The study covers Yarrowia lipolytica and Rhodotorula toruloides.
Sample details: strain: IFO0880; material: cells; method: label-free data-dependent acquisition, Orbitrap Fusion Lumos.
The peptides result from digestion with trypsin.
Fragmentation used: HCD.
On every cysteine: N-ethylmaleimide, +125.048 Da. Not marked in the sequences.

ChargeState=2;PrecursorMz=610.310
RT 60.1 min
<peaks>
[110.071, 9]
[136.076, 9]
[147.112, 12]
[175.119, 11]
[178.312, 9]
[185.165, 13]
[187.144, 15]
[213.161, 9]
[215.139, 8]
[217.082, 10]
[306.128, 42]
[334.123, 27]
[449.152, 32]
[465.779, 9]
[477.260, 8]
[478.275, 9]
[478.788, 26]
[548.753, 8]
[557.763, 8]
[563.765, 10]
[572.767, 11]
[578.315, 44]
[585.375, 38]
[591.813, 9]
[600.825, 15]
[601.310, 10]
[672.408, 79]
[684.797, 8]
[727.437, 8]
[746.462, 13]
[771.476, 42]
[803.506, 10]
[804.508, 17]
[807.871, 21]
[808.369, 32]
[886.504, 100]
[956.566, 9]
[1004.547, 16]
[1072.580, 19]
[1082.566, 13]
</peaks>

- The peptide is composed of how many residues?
  Number of residues: 10.

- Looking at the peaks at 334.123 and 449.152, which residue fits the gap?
  The gap equals 115.029 and corresponds to aspartate (D), which has a residue mass of 115.027.

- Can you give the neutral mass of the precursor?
  1218.605 Da, calculated as (m/z − 1.00728) × 2.

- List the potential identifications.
  M(ox)WDVSPTLVR (99%)

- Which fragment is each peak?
  175.119 y1
185.165 int LV-CO
187.144 int TL-CO
213.161 int LV
215.139 int TL
306.128 a2
334.123 b2
449.152 b3
578.315 precursor-CH4SO++
585.375 y5
601.310 precursor-H2O++
672.408 y6
771.476 y7
886.504 y8
1072.580 y9

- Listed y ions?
  y1, y5, y6, y7, y8 and y9.